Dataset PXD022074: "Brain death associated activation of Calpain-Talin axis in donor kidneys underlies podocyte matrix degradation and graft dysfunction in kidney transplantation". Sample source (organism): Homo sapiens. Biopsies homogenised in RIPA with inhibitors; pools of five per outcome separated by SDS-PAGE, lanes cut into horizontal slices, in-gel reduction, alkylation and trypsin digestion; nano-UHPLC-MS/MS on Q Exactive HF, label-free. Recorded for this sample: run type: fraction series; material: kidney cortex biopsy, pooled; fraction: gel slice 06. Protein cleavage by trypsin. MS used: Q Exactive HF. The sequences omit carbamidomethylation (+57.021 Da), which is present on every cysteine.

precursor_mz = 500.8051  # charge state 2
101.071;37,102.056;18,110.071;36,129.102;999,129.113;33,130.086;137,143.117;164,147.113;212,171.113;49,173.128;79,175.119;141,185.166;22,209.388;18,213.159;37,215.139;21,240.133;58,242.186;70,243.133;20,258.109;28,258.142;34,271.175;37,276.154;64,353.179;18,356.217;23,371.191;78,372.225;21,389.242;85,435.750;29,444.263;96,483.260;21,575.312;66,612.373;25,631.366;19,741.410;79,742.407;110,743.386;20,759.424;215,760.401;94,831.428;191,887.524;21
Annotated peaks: imm. Q = 101.071; imm. E = 102.056; y1-H2O = 129.102; y1-NH3 = 130.086; y1 = 147.113; b2 = 242.186; y2-H2O = 258.142; y2 = 276.154; internal-EIL = 356.217; internal-QEI = 371.191; y3 = 389.242; y7-NH3 2+ = 435.750; y7 2+ = 444.263; b5 = 612.373; y5 = 631.366; y6-H2O = 741.410; y6-NH3 = 742.407; y6 = 759.424; y7 = 887.524
Sequences that fit: {"LKQEILEK": 0.99}
Chemical formula: C45H81N11O14; Error: -0.8 ppm; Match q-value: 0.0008; Source protein: FK506-binding protein 15 (FKBP15, Q5T1M5); Location: 577-584; Neutral mass: 999.596 Da